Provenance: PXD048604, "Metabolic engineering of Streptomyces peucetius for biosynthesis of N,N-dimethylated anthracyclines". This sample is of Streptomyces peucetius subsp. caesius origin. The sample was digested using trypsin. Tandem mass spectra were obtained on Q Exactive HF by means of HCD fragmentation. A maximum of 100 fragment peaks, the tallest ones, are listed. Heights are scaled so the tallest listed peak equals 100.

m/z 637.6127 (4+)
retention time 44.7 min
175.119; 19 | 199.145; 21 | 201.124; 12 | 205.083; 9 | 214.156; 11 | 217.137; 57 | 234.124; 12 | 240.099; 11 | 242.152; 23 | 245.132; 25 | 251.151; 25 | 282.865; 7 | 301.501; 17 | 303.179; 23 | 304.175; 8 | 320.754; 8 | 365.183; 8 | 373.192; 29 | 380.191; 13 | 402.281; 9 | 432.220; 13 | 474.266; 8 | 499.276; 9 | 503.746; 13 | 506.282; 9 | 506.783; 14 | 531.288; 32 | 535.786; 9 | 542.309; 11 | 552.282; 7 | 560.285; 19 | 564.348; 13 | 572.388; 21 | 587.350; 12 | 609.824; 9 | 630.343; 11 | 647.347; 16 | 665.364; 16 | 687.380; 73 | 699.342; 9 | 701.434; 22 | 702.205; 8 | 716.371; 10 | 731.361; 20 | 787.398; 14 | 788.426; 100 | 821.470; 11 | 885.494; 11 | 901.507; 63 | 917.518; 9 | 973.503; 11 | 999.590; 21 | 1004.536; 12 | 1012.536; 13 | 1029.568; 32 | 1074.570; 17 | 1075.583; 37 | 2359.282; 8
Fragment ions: 175.119: y1+, 402.281: y3+, 572.388: y5+, 701.434: y6+, 999.590: y9+, 564.348: y10++, 885.494: y16++, 251.151: b2+, 380.191: b3+, 665.364: b6+, 647.347: b6-H2O+
Best match: IHEIATIEQANSIKGQLEAVKVR 90%
Modified residues: none | Elemental formula: C111H191N33O35 | Calculated monoisotopic mass: 2546.4180 Da | Mass error: +1.4 ppm | Bond coverage: 10 of 22 | Protein: Large ribosomal subunit protein bL9 (rplI, A0ABY6IBA9) | Location: 56-78 | Protein's organism: Streptomyces peucetius | Order not fixed by the main ion series: I1-H2, I4-T6, E8-I13, G15-L17, A19-V20, K21-V22